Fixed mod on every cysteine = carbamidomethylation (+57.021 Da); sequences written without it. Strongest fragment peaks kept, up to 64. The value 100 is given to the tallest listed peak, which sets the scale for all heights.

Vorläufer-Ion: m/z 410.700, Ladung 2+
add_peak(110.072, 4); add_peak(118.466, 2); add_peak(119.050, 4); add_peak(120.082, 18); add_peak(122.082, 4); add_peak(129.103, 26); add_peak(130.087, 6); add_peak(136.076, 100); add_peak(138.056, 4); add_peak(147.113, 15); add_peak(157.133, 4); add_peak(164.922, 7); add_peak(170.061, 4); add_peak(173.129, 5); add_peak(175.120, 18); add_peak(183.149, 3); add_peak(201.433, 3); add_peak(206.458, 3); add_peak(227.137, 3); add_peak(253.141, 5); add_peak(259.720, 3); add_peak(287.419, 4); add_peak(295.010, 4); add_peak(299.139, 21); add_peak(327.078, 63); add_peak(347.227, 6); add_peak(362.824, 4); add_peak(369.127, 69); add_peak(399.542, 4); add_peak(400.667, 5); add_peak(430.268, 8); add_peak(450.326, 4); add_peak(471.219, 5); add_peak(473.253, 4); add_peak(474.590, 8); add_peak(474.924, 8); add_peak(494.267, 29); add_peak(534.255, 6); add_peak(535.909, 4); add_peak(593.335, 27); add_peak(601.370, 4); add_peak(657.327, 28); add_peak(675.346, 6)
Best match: YYM[+15.9949]SLK
Match probability: 0.98
Lower-ranked matches: none found
Calculated mass: 819.3837 Da
Bond coverage: 4 of 5
From protein: AT-rich interactive domain-containing protein 4A (ARID4A, P29374)
Organism: Homo sapiens
Annotated peaks: Y immonium = 136.076, y4 = 494.267, y5 = 657.327, y1-H2O = 129.103, a2 = 299.139, y1 = 147.113, y4-CH4SO = 430.268, y1-NH3 = 130.087, y3 = 347.227

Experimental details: Sample source (organism): Homo sapiens. The digestion used trypsin. The technique used to fragment the peptides was HCD.